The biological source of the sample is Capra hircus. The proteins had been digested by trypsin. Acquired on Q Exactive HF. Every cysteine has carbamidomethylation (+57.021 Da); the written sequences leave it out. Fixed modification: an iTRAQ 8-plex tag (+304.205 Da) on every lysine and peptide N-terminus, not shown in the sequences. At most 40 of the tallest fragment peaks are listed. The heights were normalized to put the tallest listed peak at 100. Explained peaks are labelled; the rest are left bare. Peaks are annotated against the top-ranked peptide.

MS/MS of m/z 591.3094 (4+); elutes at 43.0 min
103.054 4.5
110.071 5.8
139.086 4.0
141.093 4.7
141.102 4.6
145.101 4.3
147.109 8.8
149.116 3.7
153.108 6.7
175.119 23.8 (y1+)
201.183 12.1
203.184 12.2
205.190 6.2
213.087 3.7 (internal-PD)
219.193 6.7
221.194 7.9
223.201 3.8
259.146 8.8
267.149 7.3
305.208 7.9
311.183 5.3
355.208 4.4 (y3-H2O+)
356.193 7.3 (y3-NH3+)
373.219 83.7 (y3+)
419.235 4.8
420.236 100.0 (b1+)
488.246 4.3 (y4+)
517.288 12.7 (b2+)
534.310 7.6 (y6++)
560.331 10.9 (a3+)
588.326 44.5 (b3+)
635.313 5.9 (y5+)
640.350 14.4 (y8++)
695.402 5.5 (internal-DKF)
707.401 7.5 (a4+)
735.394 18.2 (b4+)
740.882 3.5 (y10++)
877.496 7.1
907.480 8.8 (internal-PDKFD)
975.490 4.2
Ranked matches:
  DPAFFSNPDKFDPTR, 99%
Modified residues: only the fixed ones; Molecular formula: C94[13C]14H160N26[15N]2O31; Monoisotopic mass: 2361.2215 Da; Precursor mass error: -5.5 ppm; Share of listed intensity explained: 72%; Source protein: Cholesterol side-chain cleavage enzyme, mitochondrial (CYP11A1, P79153); Residues: 424-438; Protein's organism: Capra hircus; Measured neutral mass: 2361.208 Da; Order taken from the database: S6-N7, P8-D9, P13-T14